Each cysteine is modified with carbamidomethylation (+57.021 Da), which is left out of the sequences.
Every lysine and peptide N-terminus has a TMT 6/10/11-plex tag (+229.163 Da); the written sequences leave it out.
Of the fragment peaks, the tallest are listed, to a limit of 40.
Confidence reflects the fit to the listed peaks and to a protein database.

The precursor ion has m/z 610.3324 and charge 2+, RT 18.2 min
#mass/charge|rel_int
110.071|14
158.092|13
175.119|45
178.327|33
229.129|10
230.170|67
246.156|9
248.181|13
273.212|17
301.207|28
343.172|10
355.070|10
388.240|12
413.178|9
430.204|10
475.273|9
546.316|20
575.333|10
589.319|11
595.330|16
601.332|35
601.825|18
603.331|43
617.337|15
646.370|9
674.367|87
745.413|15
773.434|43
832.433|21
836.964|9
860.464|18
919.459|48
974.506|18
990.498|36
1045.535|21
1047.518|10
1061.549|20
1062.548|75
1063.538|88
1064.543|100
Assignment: ASSQAVSNAR
Chance of being right: 0.99
Formula: C46[13C]4H87N16[15N]O18; Theoretical neutral mass: 1218.6520 Da; Error: -1.4 ppm; Explained intensity: 54%; Bonds covered: 9 of 9; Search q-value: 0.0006; Source protein: Glyoxalase domain-containing protein 4 (GLOD4, Q9HC38); Species: Homo sapiens; Precursor neutral mass: 1218.650 Da; Specificity: one end was not made by the enzyme; Residues the ladder does not order: none
Fragment matches: {"y1-NH3+": 158.092, "y1+": 175.119, "y2-NH3+": 229.129, "intact tag": 230.170, "y2+": 246.156, "a1+": 273.212, "b1+": 301.207, "y3-NH3+": 343.172, "b2+": 388.240, "y4-NH3+": 430.204, "b3+": 475.273, "a4+": 575.333, "p-H2O++": 601.332, "p-NH3++": 601.825, "b4+": 603.331, "y6+": 617.337, "a5+": 646.370, "b5+": 674.367, "b6+": 773.434, "y8+": 832.433, "b7+": 860.464, "y9+": 919.459, "b8+": 974.506}

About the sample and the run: The sample was taken from Homo sapiens. Sample details: material: cultured cells. Digestion: trypsin. The measurements used Orbitrap Fusion Lumos as the mass spectrometer and HCD for fragmentation.